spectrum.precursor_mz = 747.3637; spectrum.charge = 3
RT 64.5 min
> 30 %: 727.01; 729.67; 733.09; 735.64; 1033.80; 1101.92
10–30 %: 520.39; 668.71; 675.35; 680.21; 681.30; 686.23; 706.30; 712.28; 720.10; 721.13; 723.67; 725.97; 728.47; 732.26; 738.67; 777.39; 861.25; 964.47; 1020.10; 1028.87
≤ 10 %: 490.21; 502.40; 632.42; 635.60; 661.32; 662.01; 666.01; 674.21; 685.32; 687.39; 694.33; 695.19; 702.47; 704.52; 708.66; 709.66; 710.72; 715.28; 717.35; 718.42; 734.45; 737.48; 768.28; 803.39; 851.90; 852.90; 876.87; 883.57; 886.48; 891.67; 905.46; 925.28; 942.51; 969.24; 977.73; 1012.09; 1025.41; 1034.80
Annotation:
520.39,y4
706.30,y6 +AD
777.39,y7 +A
905.46,y8 +K
942.51,y16^2
1028.87,y18^2 +TA
686.23,y18^3
668.71,b12^2
732.26,b13^2 +K
768.28,b14^2 +A
803.39,b15^2 +A
861.25,b16^2 +D
1033.80,b19^2 +ESE
Rank 1: LATALQKLEEAEKAADESER plus a calcium ion in place of two protons (+37.947 Da), site not determined - 90%
Precursor neutral mass: 2239.069 Da

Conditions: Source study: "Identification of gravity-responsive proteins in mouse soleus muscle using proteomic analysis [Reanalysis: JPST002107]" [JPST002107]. Sample organism: Mus musculus. Recorded for this sample: strain: C57BL/6J; material: soleus muscle; treatment: hypergravity. The peptides come from proteins digested with trypsin. Instrument used: LTQ Orbitrap Elite. Fragment masses are of low resolution, good to about 0.5 m/z.